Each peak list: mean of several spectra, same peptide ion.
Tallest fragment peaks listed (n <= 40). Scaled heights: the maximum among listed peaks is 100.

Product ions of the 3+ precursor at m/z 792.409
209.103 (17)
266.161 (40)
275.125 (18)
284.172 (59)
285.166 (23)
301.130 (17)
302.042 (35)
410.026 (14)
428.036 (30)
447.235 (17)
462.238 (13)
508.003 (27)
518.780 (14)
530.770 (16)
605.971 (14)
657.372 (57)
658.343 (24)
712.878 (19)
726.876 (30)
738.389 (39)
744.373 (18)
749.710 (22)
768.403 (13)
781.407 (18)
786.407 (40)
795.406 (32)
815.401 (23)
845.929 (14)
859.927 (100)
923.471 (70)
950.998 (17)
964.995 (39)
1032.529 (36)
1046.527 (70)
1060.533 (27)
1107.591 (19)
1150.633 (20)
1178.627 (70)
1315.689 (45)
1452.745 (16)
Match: GARPQIDANLAAHHHEPLYHK (confident)
Modified residues: none | Molecular formula: C105H159N35O29 | Explained intensity: 77% | Backbone bonds with an ion: 12 of 20 | Protein: Amino-acid acetyltransferase (argA, P0A6C5) | Location: 64-84 | Residues the ladder does not order: G1-R3, P4-D7, A8-N9, P17-L18, H20-K21
Identified fragments:
859.927  b16 2+
923.471  b9
1046.527  b19 2+
1178.627  b12
284.172  y2
657.372  y5
1315.689  b13
786.407  y6
266.161  y2-H2O
738.389  b7
964.995  b18 2+
795.406  b15 2+
726.876  b14 2+
1060.533  y8
658.343  b13 2+
285.166  b3
1150.633  a12
1107.591  b11
275.125  HH internal
447.235  y3
209.103  AH internal
301.130  YH internal
530.770  y8 2+
1452.745  b14
518.780  b10 2+
768.403  y6-H2O
462.238  b9 2+

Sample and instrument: Source organism: Escherichia coli. Peptides were fragmented with HCD.